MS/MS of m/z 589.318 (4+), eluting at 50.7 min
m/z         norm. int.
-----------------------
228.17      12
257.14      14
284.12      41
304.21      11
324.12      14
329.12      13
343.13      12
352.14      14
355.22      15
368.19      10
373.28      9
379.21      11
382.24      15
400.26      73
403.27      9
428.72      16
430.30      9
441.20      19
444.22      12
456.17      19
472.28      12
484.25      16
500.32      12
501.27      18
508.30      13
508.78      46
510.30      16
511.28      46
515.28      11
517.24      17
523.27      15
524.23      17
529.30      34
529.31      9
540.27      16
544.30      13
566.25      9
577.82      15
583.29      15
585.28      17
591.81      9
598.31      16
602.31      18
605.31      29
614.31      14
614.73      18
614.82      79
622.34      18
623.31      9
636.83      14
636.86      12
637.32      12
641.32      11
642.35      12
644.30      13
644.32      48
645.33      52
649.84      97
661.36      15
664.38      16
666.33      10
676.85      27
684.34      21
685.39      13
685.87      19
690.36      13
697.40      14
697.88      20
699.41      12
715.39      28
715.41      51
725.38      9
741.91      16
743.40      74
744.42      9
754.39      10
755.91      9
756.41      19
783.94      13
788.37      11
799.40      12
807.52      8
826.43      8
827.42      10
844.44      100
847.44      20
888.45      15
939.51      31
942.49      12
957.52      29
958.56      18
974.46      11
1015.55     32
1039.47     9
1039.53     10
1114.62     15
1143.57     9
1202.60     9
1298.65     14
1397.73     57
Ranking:
1. KVGSETIKGDPDAVLTVDEPVGK	99%
PTMs: none; Bond coverage: 13 of 22
Fragment matches: 228.17 is b2, 284.12 is int(PDA), 382.24 is y4-H2O, 400.26 is y4, 441.20 is int(VDEP), 472.28 is int(ETIK), 501.27 is b5, 511.28 is y5-H2O, 529.30 is y5, 602.31 is b6, 605.31 is b12-H2O^2, 614.31 is b12^2, 641.32 is b13-NH3^2, 644.32 is y6, 649.84 is b13^2, 661.36 is y13-H2O^2, 690.36 is b14-H2O^2, 697.40 is b7-H2O, 715.41 is b7, 725.38 is y7-H2O, 743.40 is y7, 755.91 is b15^2, 826.43 is y8-H2O, 827.42 is y8-NH3, 844.44 is y8, 847.44 is b17-NH3^2, 939.51 is y9-H2O, 957.52 is y9, 1015.55 is b10, 1298.65 is b13, 1397.73 is b14

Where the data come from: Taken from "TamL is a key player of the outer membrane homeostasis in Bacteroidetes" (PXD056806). The specimen is from Flavobacterium johnsoniae. Recorded for this sample: medium: CYE medium. The digestion used trypsin. The experiment used timsTOF Pro as its mass spectrometer.